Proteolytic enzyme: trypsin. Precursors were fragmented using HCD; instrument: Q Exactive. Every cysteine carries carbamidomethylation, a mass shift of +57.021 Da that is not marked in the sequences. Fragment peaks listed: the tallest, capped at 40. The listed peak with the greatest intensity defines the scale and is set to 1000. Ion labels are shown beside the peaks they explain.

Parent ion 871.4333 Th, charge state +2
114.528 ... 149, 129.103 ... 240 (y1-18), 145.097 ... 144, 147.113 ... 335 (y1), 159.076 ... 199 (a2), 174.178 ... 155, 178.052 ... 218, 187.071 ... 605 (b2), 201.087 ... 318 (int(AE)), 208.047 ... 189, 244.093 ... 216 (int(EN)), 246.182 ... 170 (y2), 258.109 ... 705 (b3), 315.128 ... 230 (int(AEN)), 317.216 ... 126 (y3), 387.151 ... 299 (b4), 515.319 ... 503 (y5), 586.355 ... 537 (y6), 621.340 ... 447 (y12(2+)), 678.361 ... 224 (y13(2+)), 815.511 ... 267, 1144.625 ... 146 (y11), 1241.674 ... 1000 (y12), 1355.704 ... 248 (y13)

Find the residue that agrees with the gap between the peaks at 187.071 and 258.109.
The spacing comes out at 71.038. That corresponds to alanine (A), residue mass 71.037.

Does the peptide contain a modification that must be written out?
No, none.

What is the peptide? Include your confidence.
DAAENPDDVTKAPTAVK, very high

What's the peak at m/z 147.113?
The peak at m/z 147.113 comes from y1, that is, the last residue (K), charge 1+.

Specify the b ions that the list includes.
b2, b3 and b4.

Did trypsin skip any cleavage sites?
The sequence shows 1: after K11.

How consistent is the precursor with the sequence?
Calculation gives m/z 871.4338, hence an error of -0.6 ppm.